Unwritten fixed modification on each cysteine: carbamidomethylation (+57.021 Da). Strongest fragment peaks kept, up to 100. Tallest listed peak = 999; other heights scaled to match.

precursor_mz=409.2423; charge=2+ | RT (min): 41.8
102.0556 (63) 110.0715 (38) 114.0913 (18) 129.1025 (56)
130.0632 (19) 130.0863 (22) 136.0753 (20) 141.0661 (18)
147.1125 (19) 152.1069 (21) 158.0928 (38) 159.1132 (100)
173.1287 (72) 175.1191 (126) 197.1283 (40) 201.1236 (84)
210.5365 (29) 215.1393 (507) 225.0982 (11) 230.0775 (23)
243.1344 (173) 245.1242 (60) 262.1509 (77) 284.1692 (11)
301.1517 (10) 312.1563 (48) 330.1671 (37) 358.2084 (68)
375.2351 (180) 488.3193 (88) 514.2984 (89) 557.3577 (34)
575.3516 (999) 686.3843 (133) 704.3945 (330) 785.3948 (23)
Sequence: LESILSR
Confidence: very strong, 99%
Mods: none; Chemical formula: C35H64N10O12; Error: -0.6 ppm; Matched intensity: 84%; Backbone bonds with an ion: 6 of 6; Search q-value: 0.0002; From protein: Ferrous iron transport protein B (feoB2, Q180B7); Residues: 178-184
Ion assignments: 175.1191 y1 | 262.1509 y2 | 375.2351 y3 | 488.3193 y4 | 575.3516 y5 | 704.3945 y6 | 243.1344 b2 | 330.1671 b3 | 158.0928 y1-NH3 | 245.1242 y2-NH3 | 358.2084 y3-NH3 | 686.3843 y6-H2O | 312.1563 b3-H2O | 215.1393 a2 | 173.1287 internal-SI-CO | 201.1236 internal-SI | 102.0556 Imm-E

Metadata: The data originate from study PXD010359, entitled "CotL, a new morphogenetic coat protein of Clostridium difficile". organism=Clostridioides difficile 630. Conditions of this sample: strain: 630; material: spores; extract: total spore proteins, urea 8 M. The digest was prepared with trypsin. Run on Q Exactive HF, fragmented with HCD.